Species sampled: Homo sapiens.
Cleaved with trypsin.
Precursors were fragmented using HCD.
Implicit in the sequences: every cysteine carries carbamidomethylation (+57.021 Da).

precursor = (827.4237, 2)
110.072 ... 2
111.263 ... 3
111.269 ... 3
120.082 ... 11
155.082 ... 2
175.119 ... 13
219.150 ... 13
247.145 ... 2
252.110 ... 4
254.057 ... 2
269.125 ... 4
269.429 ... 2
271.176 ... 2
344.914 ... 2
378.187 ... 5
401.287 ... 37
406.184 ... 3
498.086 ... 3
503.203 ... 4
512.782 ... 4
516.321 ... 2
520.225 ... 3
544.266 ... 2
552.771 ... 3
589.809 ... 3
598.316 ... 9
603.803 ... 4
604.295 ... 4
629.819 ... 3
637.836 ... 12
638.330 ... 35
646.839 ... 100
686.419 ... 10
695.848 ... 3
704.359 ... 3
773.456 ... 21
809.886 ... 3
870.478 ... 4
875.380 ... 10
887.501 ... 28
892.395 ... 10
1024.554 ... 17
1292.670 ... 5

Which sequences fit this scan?
FVDPGNHNSGIDLLR [99%]

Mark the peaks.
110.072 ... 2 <imm. H>
111.263 ... 3 <n/a>
111.269 ... 3 <n/a>
120.082 ... 11 <imm. F>
155.082 ... 2 <internal PG>
175.119 ... 13 <y1+>
219.150 ... 13 <a2+>
247.145 ... 2 <b2+>
252.110 ... 4 <internal NH>
254.057 ... 2 <n/a>
269.125 ... 4 <internal PGN>
269.429 ... 2 <n/a>
271.176 ... 2 <y2-NH3+>
344.914 ... 2 <n/a>
378.187 ... 5 <n/a>
401.287 ... 37 <y3+>
406.184 ... 3 <internal PGNH>
498.086 ... 3 <n/a>
503.203 ... 4 <n/a>
512.782 ... 4 <y9++>
516.321 ... 2 <y4+>
520.225 ... 3 <internal PGNHN>
544.266 ... 2 <n/a>
552.771 ... 3 <n/a>
589.809 ... 3 <y11-NH3++>
598.316 ... 9 <y11++>
603.803 ... 4 <n/a>
604.295 ... 4 <n/a>
629.819 ... 3 <n/a>
637.836 ... 12 <y12-H2O++>
638.330 ... 35 <y12-NH3++>
646.839 ... 100 <y12++>
686.419 ... 10 <y6+>
695.848 ... 3 <y13-NH3++>
704.359 ... 3 <y13++>
773.456 ... 21 <y7+>
809.886 ... 3 <n/a>
870.478 ... 4 <y8-NH3+>
875.380 ... 10 <n/a>
887.501 ... 28 <y8+>
892.395 ... 10 <n/a>
1024.554 ... 17 <y9+>
1292.670 ... 5 <y12+>

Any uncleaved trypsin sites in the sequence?
No, none.

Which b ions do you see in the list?
b2.

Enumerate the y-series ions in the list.
y1, y3, y4, y6, y7, y8, y9, y11, y12 and y13.

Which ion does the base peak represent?
The identity of the m/z 646.839 peak is y12++: the last 12 residues (PGNHNSGIDLLR), charge 2+.